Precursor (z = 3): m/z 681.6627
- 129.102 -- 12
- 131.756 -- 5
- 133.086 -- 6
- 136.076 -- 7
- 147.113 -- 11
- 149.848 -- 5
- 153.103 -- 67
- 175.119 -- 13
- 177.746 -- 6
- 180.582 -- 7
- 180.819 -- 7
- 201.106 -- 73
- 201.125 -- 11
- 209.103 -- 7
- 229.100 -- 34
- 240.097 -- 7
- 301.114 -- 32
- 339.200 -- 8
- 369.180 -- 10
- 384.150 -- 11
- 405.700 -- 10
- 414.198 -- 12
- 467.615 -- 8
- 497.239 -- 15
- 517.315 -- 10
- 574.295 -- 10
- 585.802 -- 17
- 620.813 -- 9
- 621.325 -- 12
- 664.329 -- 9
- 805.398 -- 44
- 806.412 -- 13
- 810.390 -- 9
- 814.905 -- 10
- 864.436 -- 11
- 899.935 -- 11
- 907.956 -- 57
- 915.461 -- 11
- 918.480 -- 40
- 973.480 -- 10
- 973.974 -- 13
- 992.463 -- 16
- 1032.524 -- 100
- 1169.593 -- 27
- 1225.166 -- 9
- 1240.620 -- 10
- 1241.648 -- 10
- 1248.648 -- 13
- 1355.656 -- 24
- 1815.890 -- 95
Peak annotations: 175.119 = y1 | 201.106 = a2 | 201.125 = internal SI | 209.103 = internal AH | 229.100 = b2 | 517.315 = y5 | 620.813 = y11^2 | 805.398 = y7 | 864.436 = y16^2 | 907.956 = y17^2 | 918.480 = y8 | 973.480 = y18^2 | 973.974 = y18^2 13C | 1032.524 = y9 | 1169.593 = y10 | 1240.620 = y11 | 1355.656 = y12
ID: PMSTSALDAHNLC(cam)QSIAAR (almost certain)
Modified residues: carbamidomethylation on C13
Precursor error: -0.5 ppm
Share of listed intensity explained: 50%
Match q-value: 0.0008
Species: Trichoplusia ni
Precursor neutral mass: 2041.966 Da
Order not fixed by the main ion series: T4-L7, C13-Q14, S15-A18

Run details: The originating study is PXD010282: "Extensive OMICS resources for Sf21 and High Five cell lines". Organisms in this study: Spodoptera frugiperda and Trichoplusia ni. Sample details: strain: High Five; material: cells; extract: tryptic peptides, high pH reversed-phase prefractionated; method: MaxQuant Andromeda peak list, HCD FTMS. Protein cleavage by trypsin. Multiply charged fragments may be listed at their singly charged m/z, since the data were charge-deconvoluted.